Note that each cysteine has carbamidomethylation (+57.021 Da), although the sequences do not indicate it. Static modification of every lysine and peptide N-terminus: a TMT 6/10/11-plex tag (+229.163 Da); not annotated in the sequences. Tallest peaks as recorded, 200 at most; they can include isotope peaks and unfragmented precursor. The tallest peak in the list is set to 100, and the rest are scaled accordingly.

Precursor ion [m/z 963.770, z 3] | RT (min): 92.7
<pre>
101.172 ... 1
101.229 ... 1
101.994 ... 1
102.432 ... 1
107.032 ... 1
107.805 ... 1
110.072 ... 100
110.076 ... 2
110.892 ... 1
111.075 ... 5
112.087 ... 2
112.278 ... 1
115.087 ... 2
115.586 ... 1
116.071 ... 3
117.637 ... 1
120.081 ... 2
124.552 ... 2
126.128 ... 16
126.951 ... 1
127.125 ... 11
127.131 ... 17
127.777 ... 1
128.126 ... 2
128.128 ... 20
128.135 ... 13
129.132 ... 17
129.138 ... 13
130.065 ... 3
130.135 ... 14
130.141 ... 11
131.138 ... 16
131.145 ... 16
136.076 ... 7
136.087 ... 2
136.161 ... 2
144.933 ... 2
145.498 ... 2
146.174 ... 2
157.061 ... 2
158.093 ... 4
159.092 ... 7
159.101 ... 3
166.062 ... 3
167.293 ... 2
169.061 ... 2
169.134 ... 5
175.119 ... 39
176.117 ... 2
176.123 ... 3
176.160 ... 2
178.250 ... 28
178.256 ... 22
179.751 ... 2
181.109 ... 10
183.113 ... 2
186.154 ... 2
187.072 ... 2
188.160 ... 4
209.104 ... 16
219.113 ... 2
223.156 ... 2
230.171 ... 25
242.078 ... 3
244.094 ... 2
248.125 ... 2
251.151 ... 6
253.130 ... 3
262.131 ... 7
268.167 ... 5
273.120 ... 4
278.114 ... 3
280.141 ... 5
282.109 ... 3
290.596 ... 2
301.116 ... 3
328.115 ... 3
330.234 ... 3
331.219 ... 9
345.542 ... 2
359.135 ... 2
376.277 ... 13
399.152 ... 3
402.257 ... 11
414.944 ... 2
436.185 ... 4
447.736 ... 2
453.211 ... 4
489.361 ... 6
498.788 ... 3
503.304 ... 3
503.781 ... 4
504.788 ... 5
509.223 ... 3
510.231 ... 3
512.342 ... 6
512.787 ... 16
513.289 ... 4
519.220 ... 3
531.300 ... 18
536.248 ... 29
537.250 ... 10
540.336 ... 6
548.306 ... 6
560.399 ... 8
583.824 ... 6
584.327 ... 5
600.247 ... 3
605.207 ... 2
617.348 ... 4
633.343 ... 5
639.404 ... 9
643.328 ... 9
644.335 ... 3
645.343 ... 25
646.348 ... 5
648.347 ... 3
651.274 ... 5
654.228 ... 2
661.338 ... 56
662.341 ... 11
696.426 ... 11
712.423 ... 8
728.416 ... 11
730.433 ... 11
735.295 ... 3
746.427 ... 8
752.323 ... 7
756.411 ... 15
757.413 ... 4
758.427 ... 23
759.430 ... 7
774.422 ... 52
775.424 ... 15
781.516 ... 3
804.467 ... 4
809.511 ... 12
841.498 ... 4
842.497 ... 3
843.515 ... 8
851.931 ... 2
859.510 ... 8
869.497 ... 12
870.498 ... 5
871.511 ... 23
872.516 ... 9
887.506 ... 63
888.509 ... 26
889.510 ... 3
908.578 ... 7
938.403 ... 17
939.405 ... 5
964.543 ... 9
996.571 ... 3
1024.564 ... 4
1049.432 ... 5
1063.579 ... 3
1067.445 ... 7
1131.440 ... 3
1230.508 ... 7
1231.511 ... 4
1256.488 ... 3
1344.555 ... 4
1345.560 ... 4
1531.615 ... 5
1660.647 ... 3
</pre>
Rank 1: no reliable match
Measured neutral mass: 2888.288 Da

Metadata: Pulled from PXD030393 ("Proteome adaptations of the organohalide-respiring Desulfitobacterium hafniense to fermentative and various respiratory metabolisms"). The sample originates from Desulfitobacterium hafniense DCB-2. Sample conditions: strain: DCB-2; material: cells; extract: OFF-Gel peptide fraction; fraction: 01. The digestion used trypsin. Instrument = Orbitrap Fusion Lumos; fragmentation = HCD.